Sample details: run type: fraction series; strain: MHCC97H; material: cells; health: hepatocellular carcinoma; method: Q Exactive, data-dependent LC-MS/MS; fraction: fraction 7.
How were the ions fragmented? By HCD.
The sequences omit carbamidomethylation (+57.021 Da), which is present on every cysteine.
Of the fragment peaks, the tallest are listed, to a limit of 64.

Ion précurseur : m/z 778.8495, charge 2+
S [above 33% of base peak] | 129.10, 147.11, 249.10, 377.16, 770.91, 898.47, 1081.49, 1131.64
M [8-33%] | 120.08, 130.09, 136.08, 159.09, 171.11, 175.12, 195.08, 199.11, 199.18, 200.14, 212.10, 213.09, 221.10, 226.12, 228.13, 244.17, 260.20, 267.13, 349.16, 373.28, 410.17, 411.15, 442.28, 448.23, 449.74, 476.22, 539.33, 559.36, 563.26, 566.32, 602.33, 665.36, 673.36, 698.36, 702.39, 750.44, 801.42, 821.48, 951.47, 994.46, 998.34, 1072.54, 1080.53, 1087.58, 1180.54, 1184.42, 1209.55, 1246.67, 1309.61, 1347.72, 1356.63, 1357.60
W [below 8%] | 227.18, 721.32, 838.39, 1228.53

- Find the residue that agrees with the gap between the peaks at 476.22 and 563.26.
  They sit 87.04 apart, and that matches serine (S) (residue mass 87.03).

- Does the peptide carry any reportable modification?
  Yes, namely cyclisation to pyroglutamate on the N-terminus.

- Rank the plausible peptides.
  [Gln->pyro-Glu]-QHQVSCCDWLLK, high, 99%

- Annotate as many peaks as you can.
  129.10 = y1-H2O, 130.09 = y1-NH3, 147.11 = y1, 159.09 = W immonium, 221.10 = a2, 249.10 = b2, 260.20 = y2, 349.16 = a3, 373.28 = y3, 377.16 = b3, 448.23 = a4, 476.22 = b4, 559.36 = y4, 563.26 = b5, 994.46 = y7, 998.34 = b8, 1081.49 = y8, 1180.54 = y9, 1184.42 = b9